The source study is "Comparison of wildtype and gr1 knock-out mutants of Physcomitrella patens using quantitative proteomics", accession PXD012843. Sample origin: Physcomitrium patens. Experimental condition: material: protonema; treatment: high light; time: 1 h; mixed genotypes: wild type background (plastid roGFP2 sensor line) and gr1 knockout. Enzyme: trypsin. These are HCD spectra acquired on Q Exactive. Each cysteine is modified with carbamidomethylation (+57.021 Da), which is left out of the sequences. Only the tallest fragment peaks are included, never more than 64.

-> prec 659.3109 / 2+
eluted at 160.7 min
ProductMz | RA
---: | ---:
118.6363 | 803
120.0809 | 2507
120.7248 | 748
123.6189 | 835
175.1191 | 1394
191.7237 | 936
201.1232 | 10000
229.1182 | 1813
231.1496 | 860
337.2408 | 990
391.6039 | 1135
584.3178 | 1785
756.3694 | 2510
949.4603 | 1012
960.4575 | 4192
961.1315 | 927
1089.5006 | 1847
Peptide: DIEGFGDYFVR, very strong
Chemical formula: C61H84N14O19 | Theoretical neutral mass: 1316.6037 Da | Explained intensity: 76% | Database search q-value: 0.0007 | Source protein: Zeta toxin domain-containing protein (LOC112276807, A0A2K1L007) | Protein positions: 48-58 | Organism: Physcomitrium patens | Neutral mass: 1316.607 Da | Order not fixed by the main ion series: D1-I2, G4-F5, G6-D7, Y8-V10
Annotated peaks:
| m/z | ion |
|---|---|
| 120.0809 | immonium F |
| 175.1191 | y1 |
| 201.1232 | a2 |
| 229.1182 | b2 |
| 584.3178 | y4 |
| 756.3694 | y6 |
| 960.4575 | y8 |
| 1089.5006 | y9 |